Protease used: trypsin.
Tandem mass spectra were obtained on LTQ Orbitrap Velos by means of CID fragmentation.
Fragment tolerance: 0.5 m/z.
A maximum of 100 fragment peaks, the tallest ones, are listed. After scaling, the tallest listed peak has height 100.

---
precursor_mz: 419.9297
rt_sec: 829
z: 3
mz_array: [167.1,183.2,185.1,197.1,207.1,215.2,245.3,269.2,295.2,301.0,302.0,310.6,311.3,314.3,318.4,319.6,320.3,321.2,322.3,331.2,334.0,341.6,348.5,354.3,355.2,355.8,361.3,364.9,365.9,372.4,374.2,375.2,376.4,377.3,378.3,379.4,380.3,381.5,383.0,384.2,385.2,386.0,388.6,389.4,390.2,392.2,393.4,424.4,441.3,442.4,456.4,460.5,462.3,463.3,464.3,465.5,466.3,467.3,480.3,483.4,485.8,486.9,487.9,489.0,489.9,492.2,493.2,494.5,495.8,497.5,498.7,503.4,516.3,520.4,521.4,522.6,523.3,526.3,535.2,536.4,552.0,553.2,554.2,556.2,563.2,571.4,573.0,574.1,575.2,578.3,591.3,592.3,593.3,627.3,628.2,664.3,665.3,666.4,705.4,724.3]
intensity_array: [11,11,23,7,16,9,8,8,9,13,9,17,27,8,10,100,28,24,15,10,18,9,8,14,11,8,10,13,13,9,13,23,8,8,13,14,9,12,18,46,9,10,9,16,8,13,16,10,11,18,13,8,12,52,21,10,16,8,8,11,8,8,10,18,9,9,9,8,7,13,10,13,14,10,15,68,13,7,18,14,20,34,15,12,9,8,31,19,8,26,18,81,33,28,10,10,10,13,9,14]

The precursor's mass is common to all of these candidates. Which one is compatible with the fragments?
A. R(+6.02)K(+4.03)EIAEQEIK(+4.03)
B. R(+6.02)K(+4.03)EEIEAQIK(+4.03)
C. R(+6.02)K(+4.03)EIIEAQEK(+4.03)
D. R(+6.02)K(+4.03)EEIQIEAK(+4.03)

Option B.

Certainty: 0.99
Fragment matches: 392.2: y(3)+; 463.3: y(4)+; 592.3: y(5)+; 705.4: y(6)+; 295.2: b(2)+; 424.4: b(3)+; 553.2: b(4)+; 666.4: b(5)+; 464.3: y(4)+ iso1; 554.2: b(4)+ iso1; 593.3: y(5)+ iso1